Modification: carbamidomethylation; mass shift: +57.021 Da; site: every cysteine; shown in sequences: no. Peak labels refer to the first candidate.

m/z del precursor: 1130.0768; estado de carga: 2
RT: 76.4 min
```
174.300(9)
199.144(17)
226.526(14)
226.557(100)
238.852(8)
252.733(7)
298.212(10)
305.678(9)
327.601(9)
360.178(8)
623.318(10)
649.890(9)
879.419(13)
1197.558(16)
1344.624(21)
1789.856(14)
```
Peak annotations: b2 = 199.144; b3 = 298.212; y6 = 623.318; y9 = 879.419; y12 = 1197.558; y13 = 1344.624; y18 = 1789.856
Plausible peptides:
1. VVVATSTSGLFGNFGQANYGAAK 0.90
PTMs: none
Elemental formula: C101H155N27O32
Calculated mass: 2258.1331 Da
Bonds covered: 7 of 22
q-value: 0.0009
Residues whose order the peaks leave open: A4-T5, S6-L10, G12-F14, G15-A17, N18-K23

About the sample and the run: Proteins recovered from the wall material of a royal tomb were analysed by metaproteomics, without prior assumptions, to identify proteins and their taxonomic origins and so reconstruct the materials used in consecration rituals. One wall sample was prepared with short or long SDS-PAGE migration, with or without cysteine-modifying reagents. Experimental condition: material: tomb wall material. The peptides result from digestion with trypsin. Fragmentation: HCD; instrument: Orbitrap Exploris 480.